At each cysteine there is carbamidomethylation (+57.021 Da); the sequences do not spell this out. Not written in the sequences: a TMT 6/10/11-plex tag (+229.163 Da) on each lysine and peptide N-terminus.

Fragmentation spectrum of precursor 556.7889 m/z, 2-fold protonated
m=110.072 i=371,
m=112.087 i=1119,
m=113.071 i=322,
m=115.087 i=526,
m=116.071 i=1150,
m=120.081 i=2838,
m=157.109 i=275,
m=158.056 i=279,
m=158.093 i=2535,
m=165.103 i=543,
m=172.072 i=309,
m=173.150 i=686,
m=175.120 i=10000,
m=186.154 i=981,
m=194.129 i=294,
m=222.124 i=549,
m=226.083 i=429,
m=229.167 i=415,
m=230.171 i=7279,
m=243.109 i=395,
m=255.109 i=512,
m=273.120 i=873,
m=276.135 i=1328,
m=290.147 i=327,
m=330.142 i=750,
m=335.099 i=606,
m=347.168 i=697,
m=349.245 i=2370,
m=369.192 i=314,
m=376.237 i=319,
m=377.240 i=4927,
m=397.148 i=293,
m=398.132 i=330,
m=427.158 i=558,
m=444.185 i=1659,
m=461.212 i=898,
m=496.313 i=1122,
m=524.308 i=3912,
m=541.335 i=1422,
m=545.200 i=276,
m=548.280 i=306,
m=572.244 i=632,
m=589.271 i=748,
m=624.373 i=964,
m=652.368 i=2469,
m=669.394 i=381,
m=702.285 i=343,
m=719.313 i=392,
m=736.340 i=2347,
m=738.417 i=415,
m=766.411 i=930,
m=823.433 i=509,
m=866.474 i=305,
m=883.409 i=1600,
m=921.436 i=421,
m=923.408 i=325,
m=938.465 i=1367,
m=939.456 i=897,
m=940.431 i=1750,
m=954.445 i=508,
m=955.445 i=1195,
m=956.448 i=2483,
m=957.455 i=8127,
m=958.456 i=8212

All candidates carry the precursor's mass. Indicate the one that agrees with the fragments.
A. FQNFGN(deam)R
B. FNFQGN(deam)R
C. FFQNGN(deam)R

C; FFQNGN(deam)R. Matched b and y ions: 8 for A, 8 for B and 12 for C.

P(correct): 0.99
Peak assignments: 175.120 y(1) | 290.147 y(2) | 347.168 y(3) | 461.212 y(4) | 589.271 y(5) | 736.340 y(6) | 377.240 b(1) | 524.308 b(2) | 652.368 b(3) | 766.411 b(4) | 823.433 b(5) | 938.465 b(6) | 157.109 y(1)-H2O | 158.093 y(1)-NH3 | 273.120 y(2)-NH3 | 330.142 y(3)-NH3 | 444.185 y(4)-NH3 | 572.244 y(5)-NH3 | 719.313 y(6)-NH3 | 921.436 b(6)-NH3 | 349.245 a(1) | 496.313 a(2) | 624.373 a(3) | 738.417 a(4) | 548.280 p-NH3++ | 172.072 internal NG | 243.109 internal QN | 276.135 internal FQ | 112.087 immonium R-NH3 | 120.081 immonium F | 230.171 tag ion | 939.456 b(6) isotope